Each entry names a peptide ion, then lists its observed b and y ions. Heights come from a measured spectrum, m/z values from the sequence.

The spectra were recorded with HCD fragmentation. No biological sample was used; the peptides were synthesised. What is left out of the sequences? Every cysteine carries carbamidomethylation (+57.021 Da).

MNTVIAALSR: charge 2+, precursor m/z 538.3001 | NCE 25
175.119 ... 2 y1
246.091 ... 34 b2
262.151 ... 5 y2
315.700 ... 2 y6++
347.138 ... 26 b3
375.235 ... 7 y3
415.758 ... 1 y8++
446.207 ... 12 b4
446.272 ... 18 y4
472.780 ... 1 y9++
517.309 ... 53 y5
559.291 ... 3 b5
630.393 ... 100 y6
729.462 ... 32 y7
830.509 ... 44 y8
944.552 ... 11 y9

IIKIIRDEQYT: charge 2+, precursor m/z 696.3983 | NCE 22
120.066 ... 3 y1
227.175 ... 12 b2
283.129 ... 14 y2
355.270 ... 7 b3
468.354 ... 19 b4
555.338 ... 32 b9++
581.438 ... 5 b5
583.314 ... 89 y9++
636.869 ... 100 b10++
639.856 ... 10 y10++
737.540 ... 4 b6
811.358 ... 11 y6
852.567 ... 5 b7
924.442 ... 24 y7
981.609 ... 10 b8
1037.526 ... 37 y8
1109.668 ... 16 b9
1165.621 ... 28 y9

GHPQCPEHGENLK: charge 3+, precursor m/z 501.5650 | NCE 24
147.113 ... 1 y1
195.088 ... 35 b2
349.185 ... 2 y6++
472.196 ... 1 b8++
542.248 ... 2 y9++
560.304 ... 3 y5
606.277 ... 1 y10++
622.249 ... 2 b11++
654.804 ... 100 y11++
678.791 ... 2 b12++
697.363 ... 2 y6
923.458 ... 3 y8
1083.489 ... 3 y9

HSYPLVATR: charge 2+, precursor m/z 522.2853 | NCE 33
175.119 ... 12 y1
225.098 ... 62 b2
276.167 ... 2 y2
328.708 ... 4 y6++
347.204 ... 5 y3
388.162 ... 14 b3
446.272 ... 5 y4
559.356 ... 6 y5
598.298 ... 1 b5
656.409 ... 100 y6
768.404 ... 1 b7
819.472 ... 70 y7
906.504 ... 97 y8

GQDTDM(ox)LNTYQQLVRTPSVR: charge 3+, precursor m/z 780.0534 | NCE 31
175.119 ... 15 y1
186.087 ... 28 b2
301.114 ... 11 b3
358.214 ... 2 y6++
402.162 ... 4 b4
458.272 ... 6 y4
464.290 ... 4 y8++
528.320 ... 5 y9++
559.320 ... 3 y5
592.349 ... 11 y10++
664.224 ... 2 b6
673.881 ... 24 y11++
724.404 ... 39 y12++
781.426 ... 100 y13++
837.968 ... 73 y14++
911.486 ... 29 y15++
968.999 ... 25 y16++
1019.523 ... 19 y17++
1077.036 ... 37 y18++

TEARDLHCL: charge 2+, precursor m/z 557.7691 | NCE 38
132.102 ... 7 y1
231.098 ... 15 b2
287.135 ... 3 b5++
292.133 ... 60 y2
302.135 ... 3 b3
343.677 ... 1 b6++
412.206 ... 26 b7++
429.191 ... 18 y3
442.724 ... 5 y7++
458.236 ... 10 b4
492.222 ... 7 b8++
507.245 ... 2 y8++
542.276 ... 3 y4
573.263 ... 100 b5
657.302 ... 1 y5
686.347 ... 91 b6
813.404 ... 2 y6
823.406 ... 76 b7
884.441 ... 12 y7
1013.483 ... 3 y8

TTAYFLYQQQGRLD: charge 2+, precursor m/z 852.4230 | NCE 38
203.103 ... 21 b2
247.129 ... 6 y2
274.140 ... 34 b3
403.230 ... 6 y3
437.203 ... 14 b4
460.251 ... 27 y4
588.310 ... 21 y5
634.325 ... 2 y10++
697.356 ... 2 b6
716.369 ... 28 y6
844.427 ... 41 y7
1007.490 ... 100 y8
1120.575 ... 71 y9
1267.643 ... 57 y10
1430.706 ... 17 y11
1501.743 ... 13 y12

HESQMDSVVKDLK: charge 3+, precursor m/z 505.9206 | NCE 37
147.113 ... 82 y1
260.197 ... 100 y2
267.109 ... 89 b2
354.141 ... 7 b3
375.224 ... 35 y3
482.199 ... 84 b4
503.319 ... 32 y4
602.387 ... 60 y5
613.240 ... 26 b5
701.456 ... 8 y6
728.267 ... 26 b6
788.488 ... 13 y7
815.299 ... 37 b7

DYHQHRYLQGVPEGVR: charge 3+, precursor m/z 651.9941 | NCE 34
175.119 ... 41 y1
274.187 ... 1 y2
279.098 ... 2 b2
279.156 ... 26 y5++
331.209 ... 36 y3
416.156 ... 42 b3
419.191 ... 18 b6++
460.251 ... 7 y4
500.723 ... 18 b7++
544.215 ... 12 b4
557.304 ... 100 y5
559.304 ... 57 y10++
621.294 ... 17 b9++
637.354 ... 22 y11++
649.805 ... 27 b10++
656.373 ... 6 y6
681.274 ... 2 b5
699.339 ... 14 b11++
705.884 ... 86 y12++
713.394 ... 31 y7
769.913 ... 88 y13++
812.387 ... 2 b13++
837.375 ... 2 b6
838.442 ... 29 y14++
840.898 ... 2 b14++
841.453 ... 19 y8
954.537 ... 9 y9
1000.438 ... 1 b7
1113.522 ... 2 b8
1117.600 ... 6 y10

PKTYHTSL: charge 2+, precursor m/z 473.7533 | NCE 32
110.071 ... 57 imm(H)
132.102 ... 35 y1
219.134 ... 97 y2
226.155 ... 100 b2
314.166 ... 52 b5++
320.182 ... 14 y3
327.203 ... 20 b3
364.690 ... 62 b6++
408.206 ... 50 b7++
425.227 ... 20 y7++
457.241 ... 87 y4
620.304 ... 27 y5
627.325 ... 54 b5
721.352 ... 95 y6
728.373 ... 10 b6
815.405 ... 12 b7
849.446 ... 92 y7